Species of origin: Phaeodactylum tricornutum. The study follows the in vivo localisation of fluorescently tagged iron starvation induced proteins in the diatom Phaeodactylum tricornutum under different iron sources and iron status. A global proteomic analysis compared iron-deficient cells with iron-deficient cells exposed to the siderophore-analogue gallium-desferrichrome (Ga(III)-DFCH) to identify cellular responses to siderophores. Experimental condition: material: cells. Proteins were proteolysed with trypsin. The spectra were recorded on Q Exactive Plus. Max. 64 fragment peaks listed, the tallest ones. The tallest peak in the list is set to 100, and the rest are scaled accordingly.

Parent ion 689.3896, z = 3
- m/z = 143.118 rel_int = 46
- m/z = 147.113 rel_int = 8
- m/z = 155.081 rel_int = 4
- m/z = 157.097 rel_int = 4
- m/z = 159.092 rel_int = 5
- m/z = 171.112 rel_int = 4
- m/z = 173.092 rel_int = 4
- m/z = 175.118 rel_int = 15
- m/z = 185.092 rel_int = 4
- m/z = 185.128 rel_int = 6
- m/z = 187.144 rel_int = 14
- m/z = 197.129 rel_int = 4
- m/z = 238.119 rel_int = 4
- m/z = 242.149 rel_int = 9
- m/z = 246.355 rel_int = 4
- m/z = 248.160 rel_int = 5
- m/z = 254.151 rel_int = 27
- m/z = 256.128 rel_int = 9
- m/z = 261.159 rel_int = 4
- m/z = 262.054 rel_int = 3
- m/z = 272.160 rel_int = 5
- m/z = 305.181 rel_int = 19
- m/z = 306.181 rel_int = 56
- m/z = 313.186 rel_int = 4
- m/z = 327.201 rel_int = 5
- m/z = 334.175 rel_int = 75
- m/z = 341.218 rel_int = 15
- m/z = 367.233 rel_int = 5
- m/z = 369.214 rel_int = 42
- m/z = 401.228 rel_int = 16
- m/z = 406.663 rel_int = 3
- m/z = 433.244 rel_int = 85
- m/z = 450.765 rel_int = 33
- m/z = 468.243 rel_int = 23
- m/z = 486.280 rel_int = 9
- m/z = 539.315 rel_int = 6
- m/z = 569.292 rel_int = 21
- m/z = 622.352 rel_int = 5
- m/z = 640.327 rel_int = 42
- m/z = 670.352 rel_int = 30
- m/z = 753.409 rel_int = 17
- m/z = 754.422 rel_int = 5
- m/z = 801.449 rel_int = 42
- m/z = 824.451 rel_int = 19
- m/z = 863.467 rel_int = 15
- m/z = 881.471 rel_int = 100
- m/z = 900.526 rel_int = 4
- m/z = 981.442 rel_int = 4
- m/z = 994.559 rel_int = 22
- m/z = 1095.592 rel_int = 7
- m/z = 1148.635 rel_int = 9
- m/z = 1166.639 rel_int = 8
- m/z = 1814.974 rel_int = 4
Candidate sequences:
  (+57.02)-IYVPSAIVATLGALATYGTK (90%)
PTMs: carbamidomethylation on the N-terminus
Precursor mass error: +0.5 ppm
Share of listed intensity explained: 84%
Bonds covered: 16 of 19
Species: Phaeodactylum tricornutum
Ions assigned:
147.113,y1
248.160,y2
305.181,y3
468.243,y4
569.292,y5
640.327,y6
753.409,y7
824.451,y8
881.471,y9
994.559,y10
1095.592,y11
1166.639,y12
171.112,b1
334.175,b2
433.244,b3
801.449,b7
900.526,b8
863.467,y9-H2O
1148.635,y12-H2O
670.352,b6-H2O
143.118,a1
306.181,a2
155.081,int. AT-H2O
157.097,int. PS-CO
173.092,int. AT
185.092,int. PS
185.128,int. AI
197.129,int. VP
238.119,int. PSA-H2O
242.149,int. LGA
254.151,int. SAI-H2O
256.128,int. PSA
272.160,int. SAI
313.186,int. GALA
369.214,int. PSAI
539.315,int. PSAIVA